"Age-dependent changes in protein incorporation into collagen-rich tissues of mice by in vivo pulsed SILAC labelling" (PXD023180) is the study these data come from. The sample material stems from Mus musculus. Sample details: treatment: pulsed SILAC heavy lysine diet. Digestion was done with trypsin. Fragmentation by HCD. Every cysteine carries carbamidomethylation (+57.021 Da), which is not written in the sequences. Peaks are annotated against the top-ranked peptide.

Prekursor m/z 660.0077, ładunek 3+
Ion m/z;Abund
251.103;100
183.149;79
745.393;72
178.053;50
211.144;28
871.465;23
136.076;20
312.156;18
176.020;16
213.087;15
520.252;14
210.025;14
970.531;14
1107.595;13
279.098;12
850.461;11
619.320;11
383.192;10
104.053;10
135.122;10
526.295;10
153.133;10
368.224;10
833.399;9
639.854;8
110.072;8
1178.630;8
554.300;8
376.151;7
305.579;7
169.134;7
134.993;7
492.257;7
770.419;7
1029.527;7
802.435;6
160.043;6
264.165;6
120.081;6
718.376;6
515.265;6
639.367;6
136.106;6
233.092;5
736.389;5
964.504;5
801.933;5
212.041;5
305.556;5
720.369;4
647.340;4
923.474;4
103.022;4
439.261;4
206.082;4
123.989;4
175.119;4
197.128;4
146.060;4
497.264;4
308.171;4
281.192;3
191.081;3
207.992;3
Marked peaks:
- y(1), 153.133
- y(2), 281.192
- y(3), 368.224
- y(4), 439.261
- y(5), 526.295
- y(7), 770.419
- y(8), 871.465
- y(9), 970.531
- y(10), 1107.595
- y(10)++, 554.300
- y(11), 1178.630
- y(14)++, 745.393
- y(15)++, 801.933
- y(16)++, 850.461
- b(2), 279.098
- b(3), 376.151
- y(1)-H2O, 135.122
- y(1)-NH3, 136.106
- y(2)-NH3, 264.165
- y(14)-H2O++, 736.389
- y(17)-NH3++, 923.474
- a(2), 251.103
- int PL-CO, 183.149
- int PL, 211.144
- int PD, 213.087
- int TM, 233.092
- int VAH, 308.171
- int PDV, 312.156
- int PDVA, 383.192
- int PDVAH, 520.252
- int PDVAHV, 619.320
- imm. M, 104.053
- imm. H, 110.072
- imm. Y, 136.076
- y(15)++ isotope, 802.435
ID: DYPLPDVAHVTMLSASQK[+6.0201] (99%)
Monoisotopic mass: 1976.9973 Da
Matched intensity: 73%
Backbone bonds with an ion: 13 of 17
Measured neutral mass: 1977.001 Da